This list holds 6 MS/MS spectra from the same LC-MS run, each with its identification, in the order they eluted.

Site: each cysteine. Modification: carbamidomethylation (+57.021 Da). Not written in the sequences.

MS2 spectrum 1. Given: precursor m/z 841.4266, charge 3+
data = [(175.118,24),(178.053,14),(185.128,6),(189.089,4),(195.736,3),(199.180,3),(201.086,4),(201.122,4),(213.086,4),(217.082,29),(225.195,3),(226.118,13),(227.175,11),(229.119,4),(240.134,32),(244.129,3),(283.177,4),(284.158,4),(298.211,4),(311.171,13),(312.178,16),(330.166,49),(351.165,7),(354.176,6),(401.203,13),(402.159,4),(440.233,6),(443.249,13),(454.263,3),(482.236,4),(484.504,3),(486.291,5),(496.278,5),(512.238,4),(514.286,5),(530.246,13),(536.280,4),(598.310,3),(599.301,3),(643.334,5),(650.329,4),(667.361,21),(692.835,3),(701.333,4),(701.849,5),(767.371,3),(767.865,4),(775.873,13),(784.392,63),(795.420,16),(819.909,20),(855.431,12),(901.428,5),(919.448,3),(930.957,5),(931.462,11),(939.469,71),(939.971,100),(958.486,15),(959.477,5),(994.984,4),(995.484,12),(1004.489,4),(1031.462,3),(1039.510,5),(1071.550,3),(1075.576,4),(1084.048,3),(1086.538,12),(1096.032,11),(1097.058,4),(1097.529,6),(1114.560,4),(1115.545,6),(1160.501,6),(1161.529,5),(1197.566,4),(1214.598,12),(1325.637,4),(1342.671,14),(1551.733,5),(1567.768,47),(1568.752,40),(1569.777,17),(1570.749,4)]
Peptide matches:
* TDILAEPAAAPQQQQYQGGLQHR isolated at M+2 | near certain
Modifications: none; Bonds covered: 17 of 22; Precursor neutral mass: 2521.258 Da (M+2 peak); Stretches of unproven order: T1-D2, P7-A8, P11-Q12, G18-L20
Peak assignments:
* 175.118 = y(1)
* 185.128 = int. LA
* 189.089 = a(2)
* 199.180 = int. IL-CO
* 201.086 = int. AE
* 201.122 = int. DI-CO
* 217.082 = b(2)
* 226.118 = int. PQ
* 227.175 = int. IL
* 229.119 = int. DI
* 240.134 = int. PAA
* 298.211 = int. ILA
* 311.171 = int. PAAA
* 312.178 = y(2)
* 330.166 = b(3)
* 354.176 = int. PQQ
* 440.233 = y(3)
* 443.249 = b(4)
* 482.236 = int. PQQQ
* 486.291 = a(5)
* 496.278 = b(5)-H2O
* 514.286 = b(5)
* 536.280 = int. PAAAPQ
* 643.334 = b(6)
* 650.329 = y(6)-NH3
* 667.361 = y(6)
* 775.873 = y(13)-NH3 2+
* 784.392 = y(13) 2+
* 795.420 = y(7)
* 819.909 = y(14) 2+
* 855.431 = y(15) 2+
* 930.957 = y(17)-NH3 2+
* 931.462 = y(17)-NH3 2+ isotope
* 939.469 = y(17) 2+
* 939.971 = y(17) 2+ isotope
* 958.486 = y(8)
* 994.984 = y(18)-H2O 2+
* 995.484 = y(18)-NH3 2+
* 1039.510 = y(19) 2+
* 1086.538 = y(9)
* 1197.566 = y(10)-NH3
* 1214.598 = y(10)
* 1325.637 = y(11)-NH3
* 1342.671 = y(11)
* 1567.768 = y(13)

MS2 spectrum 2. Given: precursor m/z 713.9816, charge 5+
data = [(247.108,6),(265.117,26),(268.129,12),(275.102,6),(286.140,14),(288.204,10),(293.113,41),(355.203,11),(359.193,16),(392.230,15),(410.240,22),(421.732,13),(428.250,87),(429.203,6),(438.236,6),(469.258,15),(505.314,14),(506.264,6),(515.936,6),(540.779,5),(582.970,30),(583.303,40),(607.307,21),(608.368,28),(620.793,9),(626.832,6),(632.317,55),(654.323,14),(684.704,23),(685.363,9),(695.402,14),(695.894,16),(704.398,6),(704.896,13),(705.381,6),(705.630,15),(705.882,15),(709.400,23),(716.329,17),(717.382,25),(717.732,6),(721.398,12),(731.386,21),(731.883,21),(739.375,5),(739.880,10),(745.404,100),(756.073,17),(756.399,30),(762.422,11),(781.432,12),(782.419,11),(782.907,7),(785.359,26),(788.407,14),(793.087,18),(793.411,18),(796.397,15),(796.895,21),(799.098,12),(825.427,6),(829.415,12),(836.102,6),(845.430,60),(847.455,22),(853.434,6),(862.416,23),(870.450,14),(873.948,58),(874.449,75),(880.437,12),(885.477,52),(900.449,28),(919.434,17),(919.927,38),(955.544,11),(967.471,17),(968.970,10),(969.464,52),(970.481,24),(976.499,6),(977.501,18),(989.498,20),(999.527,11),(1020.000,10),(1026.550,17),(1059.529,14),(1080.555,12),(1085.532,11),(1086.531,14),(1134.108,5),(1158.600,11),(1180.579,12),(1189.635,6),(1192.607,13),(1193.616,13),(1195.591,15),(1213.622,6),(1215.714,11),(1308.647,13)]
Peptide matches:
* HAFLYLPISQQDVTEQGIHGNPPALKPHTAVGK isolated at M+2 | very likely
Modifications: none; Bonds covered: 11 of 32; Precursor neutral mass: 3564.872 Da (M+2 peak); Stretches of unproven order: H1-L4, S9-Q11, T14-I18, H19-N21, P22-K26, P27-K33
Peak assignments:
* 355.203 = y(7) 2+
* 410.240 = y(8)-H2O 2+
* 421.732 = b(7) 2+
* 469.258 = b(4)
* 608.368 = y(12) 2+
* 632.317 = b(5)
* 684.704 = y(20) 3+
* 709.400 = y(7)
* 717.732 = y(21) 3+
* 745.404 = b(6)
* 756.073 = y(22) 3+
* 762.422 = y(15) 2+
* 870.450 = y(25) 3+
* 955.544 = b(8)
* 1026.550 = y(20) 2+
* 1080.555 = b(19)-H2O 2+
* 1215.714 = y(12)

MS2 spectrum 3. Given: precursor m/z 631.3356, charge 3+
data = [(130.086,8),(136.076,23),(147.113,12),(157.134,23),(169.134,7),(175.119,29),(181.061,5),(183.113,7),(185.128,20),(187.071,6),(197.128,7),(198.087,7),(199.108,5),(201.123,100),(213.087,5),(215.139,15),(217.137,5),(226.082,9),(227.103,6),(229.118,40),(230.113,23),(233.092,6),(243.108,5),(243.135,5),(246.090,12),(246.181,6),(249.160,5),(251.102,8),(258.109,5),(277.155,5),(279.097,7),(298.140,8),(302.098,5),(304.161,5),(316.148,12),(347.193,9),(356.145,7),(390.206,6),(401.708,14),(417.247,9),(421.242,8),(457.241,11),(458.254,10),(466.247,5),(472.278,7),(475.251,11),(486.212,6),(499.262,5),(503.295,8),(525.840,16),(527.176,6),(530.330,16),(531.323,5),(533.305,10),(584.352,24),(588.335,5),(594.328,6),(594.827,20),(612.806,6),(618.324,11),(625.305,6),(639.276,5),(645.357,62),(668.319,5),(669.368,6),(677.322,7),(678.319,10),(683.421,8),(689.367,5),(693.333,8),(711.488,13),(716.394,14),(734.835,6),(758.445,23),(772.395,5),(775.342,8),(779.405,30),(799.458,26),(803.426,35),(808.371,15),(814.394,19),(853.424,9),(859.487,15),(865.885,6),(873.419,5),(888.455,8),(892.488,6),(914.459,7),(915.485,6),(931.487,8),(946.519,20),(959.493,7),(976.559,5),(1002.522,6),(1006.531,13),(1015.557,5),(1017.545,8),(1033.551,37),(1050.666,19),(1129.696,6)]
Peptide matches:
* LAMSKEDLAQSADLIER isolated at M+2 | very likely
Modifications: none; Bonds covered: 10 of 16; Precursor neutral mass: 1890.985 Da (M+2 peak); Stretches of unproven order: L1-A2, M3-L8
Peak assignments:
* 157.134 = a(2)
* 175.119 = y(1)
* 185.128 = b(2)
* 304.161 = y(2)
* 417.247 = y(3)
* 457.241 = y(8)-H2O 2+
* 466.247 = y(8) 2+
* 530.330 = y(4)
* 645.357 = y(5)
* 716.394 = y(6)
* 803.426 = y(7)
* 853.424 = y(15) 2+
* 888.455 = b(8)
* 914.459 = y(8)-NH3
* 931.487 = y(8)
* 959.493 = b(9)
* 1002.522 = y(9)

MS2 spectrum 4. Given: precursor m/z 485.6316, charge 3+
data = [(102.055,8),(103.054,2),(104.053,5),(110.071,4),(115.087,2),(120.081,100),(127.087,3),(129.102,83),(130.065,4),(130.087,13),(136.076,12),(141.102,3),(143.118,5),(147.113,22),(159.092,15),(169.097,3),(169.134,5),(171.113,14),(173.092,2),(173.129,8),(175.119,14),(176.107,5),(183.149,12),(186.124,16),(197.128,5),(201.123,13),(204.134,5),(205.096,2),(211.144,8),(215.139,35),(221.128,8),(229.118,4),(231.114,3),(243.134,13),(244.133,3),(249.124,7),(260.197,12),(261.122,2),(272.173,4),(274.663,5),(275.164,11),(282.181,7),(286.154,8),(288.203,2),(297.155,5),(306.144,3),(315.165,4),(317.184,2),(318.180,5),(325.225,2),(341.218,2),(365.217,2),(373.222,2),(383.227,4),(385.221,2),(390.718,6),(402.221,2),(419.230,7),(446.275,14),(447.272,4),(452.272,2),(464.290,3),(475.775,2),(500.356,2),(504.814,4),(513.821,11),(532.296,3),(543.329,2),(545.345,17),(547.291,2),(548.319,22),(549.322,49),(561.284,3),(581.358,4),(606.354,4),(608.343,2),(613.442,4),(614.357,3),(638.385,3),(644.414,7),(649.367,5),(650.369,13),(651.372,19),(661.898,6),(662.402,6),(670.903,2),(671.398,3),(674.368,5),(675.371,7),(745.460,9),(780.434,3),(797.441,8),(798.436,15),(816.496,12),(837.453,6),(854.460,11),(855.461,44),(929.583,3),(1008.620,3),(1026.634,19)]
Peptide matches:
* LEGKPLATVVWLK isolated at M+1 | near certain
Modifications: none; Bonds covered: 11 of 12; Precursor neutral mass: 1453.873 Da (M+1 peak); Stretches of unproven order: G3-K4
Peak assignments:
* 102.055 = immonium E
* 129.102 = y(1)-H2O
* 130.087 = y(1)-NH3
* 147.113 = y(1)
* 159.092 = immonium W
* 215.139 = a(2)
* 243.134 = b(2)
* 260.197 = y(2)
* 282.181 = int. PLA
* 297.155 = int. EGK-H2O
* 315.165 = int. EGK
* 383.227 = int. PLAT
* 385.221 = int. VVW
* 446.275 = y(3)
* 504.814 = b(10) 2+
* 513.821 = y(9) 2+
* 545.345 = y(4)
* 638.385 = b(6)
* 644.414 = y(5)
* 661.898 = y(12)-H2O 2+
* 662.402 = y(12)-H2O 2+ isotope
* 670.903 = y(12) 2+
* 671.398 = y(12) 2+ isotope
* 745.460 = y(6)
* 816.496 = y(7)
* 929.583 = y(8)
* 1026.634 = y(9)

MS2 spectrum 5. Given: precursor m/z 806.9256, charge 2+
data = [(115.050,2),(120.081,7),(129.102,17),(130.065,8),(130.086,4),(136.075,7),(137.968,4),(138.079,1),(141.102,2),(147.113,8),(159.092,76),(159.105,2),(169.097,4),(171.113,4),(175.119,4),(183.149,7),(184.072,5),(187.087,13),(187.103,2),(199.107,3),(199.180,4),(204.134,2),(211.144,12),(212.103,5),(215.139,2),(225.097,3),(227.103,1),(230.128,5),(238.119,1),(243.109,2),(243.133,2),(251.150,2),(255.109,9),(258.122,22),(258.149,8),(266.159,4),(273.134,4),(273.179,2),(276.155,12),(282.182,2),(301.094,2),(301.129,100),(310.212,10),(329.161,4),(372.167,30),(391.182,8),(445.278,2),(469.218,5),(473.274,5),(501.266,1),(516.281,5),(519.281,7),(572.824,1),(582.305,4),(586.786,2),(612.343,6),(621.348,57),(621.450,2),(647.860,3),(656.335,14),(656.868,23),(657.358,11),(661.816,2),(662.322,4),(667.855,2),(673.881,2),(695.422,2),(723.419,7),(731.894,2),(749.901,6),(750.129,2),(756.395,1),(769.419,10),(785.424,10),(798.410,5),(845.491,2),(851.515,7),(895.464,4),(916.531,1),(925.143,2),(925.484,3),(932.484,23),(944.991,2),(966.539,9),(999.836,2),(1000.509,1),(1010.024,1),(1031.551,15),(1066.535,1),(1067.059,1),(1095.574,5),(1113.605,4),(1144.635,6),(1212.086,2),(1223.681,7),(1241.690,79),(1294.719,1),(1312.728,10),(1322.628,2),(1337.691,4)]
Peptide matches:
* (+43.01)-AWAPLVYLHKDEK | very likely
Modifications: carbamylation on the N-terminus; Bonds covered: 12 of 12; Precursor neutral mass: 1611.837 Da; Stretches of unproven order: none
Peak assignments:
* 115.050 = b(1)
* 129.102 = y(1)-H2O
* 130.086 = y(1)-NH3
* 136.075 = immonium Y
* 141.102 = int. AP-CO
* 147.113 = y(1)
* 159.092 = immonium W
* 169.097 = int. AP
* 183.149 = int. PL-CO
* 211.144 = int. PL
* 230.128 = int. WA-CO
* 251.150 = int. LH
* 258.122 = int. WA
* 258.149 = y(2)-H2O
* 266.159 = int. HK
* 273.134 = a(2)
* 276.155 = y(2)
* 282.182 = int. APL
* 301.129 = b(2)
* 310.212 = int. PLV
* 372.167 = b(3)
* 391.182 = y(3)
* 469.218 = b(4)
* 473.274 = int. PLVY
* 501.266 = y(4)-H2O
* 516.281 = y(8) 2+
* 519.281 = y(4)
* 572.824 = y(9) 2+
* 582.305 = b(5)
* 612.343 = y(10)-H2O 2+
* 621.348 = y(10) 2+
* 647.860 = y(11)-H2O 2+
* 656.335 = y(5)
* 656.868 = y(11) 2+
* 723.419 = int. PLVYLH
* 749.901 = y(12) 2+
* 769.419 = y(6)
* 798.410 = prec-NH3 2+
* 932.484 = y(7)
* 1031.551 = y(8)
* 1144.635 = y(9)
* 1223.681 = y(10)-H2O
* 1241.690 = y(10)
* 1294.719 = y(11)-H2O
* 1312.728 = y(11)
* 1337.691 = b(11)

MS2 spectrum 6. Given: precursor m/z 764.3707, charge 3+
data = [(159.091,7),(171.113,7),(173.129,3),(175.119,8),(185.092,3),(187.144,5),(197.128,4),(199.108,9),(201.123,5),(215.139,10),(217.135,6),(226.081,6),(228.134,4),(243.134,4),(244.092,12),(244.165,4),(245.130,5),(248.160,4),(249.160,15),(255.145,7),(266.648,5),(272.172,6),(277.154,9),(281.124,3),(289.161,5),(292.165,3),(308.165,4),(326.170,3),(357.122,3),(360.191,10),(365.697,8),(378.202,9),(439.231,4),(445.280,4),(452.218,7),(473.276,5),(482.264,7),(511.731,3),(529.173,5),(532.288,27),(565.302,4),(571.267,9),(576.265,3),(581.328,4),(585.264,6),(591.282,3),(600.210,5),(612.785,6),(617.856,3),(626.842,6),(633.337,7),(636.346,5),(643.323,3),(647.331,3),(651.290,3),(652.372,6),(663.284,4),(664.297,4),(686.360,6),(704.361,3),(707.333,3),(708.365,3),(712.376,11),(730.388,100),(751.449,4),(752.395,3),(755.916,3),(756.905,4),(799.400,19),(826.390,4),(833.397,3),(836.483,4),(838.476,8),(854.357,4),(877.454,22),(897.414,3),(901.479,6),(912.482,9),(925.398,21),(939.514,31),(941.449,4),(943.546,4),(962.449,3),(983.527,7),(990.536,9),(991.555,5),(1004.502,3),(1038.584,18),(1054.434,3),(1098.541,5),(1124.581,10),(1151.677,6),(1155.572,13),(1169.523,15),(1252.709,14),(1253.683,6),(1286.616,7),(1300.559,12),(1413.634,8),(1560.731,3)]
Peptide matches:
* SSADQVEHAPFMLFPTPYPR isolated at M+1 | near certain
Modifications: none; Bonds covered: 11 of 19; Precursor neutral mass: 2290.090 Da (M+1 peak); Stretches of unproven order: S1-H8, P17-Y18
Peak assignments:
* 175.119 = y(1)
* 255.145 = y(2)-NH3
* 266.648 = y(4) 2+
* 272.172 = y(2)
* 308.165 = y(5)-H2O 2+
* 365.697 = y(6) 2+
* 439.231 = y(7) 2+
* 511.731 = b(10) 2+
* 532.288 = y(4)
* 576.265 = b(11)-H2O 2+
* 585.264 = b(11) 2+
* 633.337 = y(5)
* 707.333 = b(13) 2+
* 712.376 = y(6)-H2O
* 730.388 = y(6)
* 854.357 = b(8)
* 877.454 = y(7)
* 925.398 = b(9)
* 990.536 = y(8)
* 1169.523 = b(11)
* 1300.559 = b(12)
* 1413.634 = b(13)
* 1560.731 = b(14)

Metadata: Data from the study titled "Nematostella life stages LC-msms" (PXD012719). The biological material was derived from Nematostella vectensis. Peptides were produced with trypsin as the protease. Spectra were recorded on Q Exactive using HCD fragmentation.